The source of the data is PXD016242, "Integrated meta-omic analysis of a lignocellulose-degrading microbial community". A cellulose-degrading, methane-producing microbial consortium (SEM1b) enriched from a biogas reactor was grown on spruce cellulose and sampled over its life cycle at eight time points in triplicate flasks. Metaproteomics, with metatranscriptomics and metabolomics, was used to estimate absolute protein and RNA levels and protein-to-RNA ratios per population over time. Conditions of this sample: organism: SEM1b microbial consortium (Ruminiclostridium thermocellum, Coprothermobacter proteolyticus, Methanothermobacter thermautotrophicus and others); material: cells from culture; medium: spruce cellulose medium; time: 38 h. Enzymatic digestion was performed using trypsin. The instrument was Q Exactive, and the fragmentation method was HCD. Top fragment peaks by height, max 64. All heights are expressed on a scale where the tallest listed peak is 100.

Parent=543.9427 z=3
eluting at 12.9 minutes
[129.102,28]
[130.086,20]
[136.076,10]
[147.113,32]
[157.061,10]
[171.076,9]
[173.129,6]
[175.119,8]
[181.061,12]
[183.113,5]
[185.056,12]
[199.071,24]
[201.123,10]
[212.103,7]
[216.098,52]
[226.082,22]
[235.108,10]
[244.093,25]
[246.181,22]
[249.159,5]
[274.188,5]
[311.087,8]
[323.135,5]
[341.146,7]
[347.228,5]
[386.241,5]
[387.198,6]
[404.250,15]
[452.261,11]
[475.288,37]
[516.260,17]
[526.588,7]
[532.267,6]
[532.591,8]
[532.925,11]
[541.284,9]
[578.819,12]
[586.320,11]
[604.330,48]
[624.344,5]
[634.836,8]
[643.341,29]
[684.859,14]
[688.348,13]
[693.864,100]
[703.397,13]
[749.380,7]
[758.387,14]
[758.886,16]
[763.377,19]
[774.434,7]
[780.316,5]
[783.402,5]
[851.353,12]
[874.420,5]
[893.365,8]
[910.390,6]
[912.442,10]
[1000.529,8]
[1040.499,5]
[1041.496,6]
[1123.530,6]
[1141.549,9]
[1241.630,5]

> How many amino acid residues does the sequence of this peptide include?
Number of residues: 15.

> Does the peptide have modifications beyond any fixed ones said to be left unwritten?
Nope.

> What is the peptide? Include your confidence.
NETERPEAVEAGTVK
Confidence: 0.99
Other candidates: nothing close

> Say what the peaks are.
693.864 = y13(2+) | 216.098 = a2 | 604.330 = y6 | 475.288 = y5 | 147.113 = y1 | 643.341 = y12(2+) | 129.102 = y1-H2O | 244.093 = b2 | 226.082 = b2-H2O | 246.181 = y2 | 130.086 = y1-NH3 | 758.886 = y14(2+) isotope | 404.250 = y4 | 758.387 = y14(2+) | 684.859 = y13-H2O(2+) | 703.397 = y7 | 578.819 = y11(2+) | 586.320 = y6-H2O | 201.123 = internal TV | 1000.529 = y10 | 774.434 = y8 | 749.380 = y14-H2O(2+) | 910.390 = b8-NH3 | 387.198 = internal TER | 173.129 = internal TV-CO | 386.241 = y4-H2O | 183.113 = internal TV-H2O | 347.228 = y3